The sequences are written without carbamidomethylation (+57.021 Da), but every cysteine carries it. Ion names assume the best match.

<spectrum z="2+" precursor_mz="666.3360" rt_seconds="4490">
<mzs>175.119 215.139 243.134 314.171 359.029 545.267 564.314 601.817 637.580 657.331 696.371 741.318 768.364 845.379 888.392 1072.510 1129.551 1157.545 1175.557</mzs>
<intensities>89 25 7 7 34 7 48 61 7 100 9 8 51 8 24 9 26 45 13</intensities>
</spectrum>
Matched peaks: [(175.119, "y1+"), (215.139, "a2+"), (243.134, "b2+"), (314.171, "b3+"), (545.267, "y9++"), (564.314, "y4+"), (601.817, "y10++"), (657.331, "prec-H2O++"), (741.318, "y6-NH3+"), (768.364, "b7+"), (888.392, "y7-NH3+"), (1072.510, "y9-NH3+"), (1129.551, "a10+"), (1157.545, "b10+")]
Suggested sequence: ELALFGDIFER plus a sodium ion in place of a proton (+21.982 Da), site not determined, 0.90

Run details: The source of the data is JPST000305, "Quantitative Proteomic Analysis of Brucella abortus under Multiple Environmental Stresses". Species of origin: Brucella abortus. Experimental condition: strain: 104-M; material: cells. For digestion, trypsin was used. Acquisition was done on Q Exactive.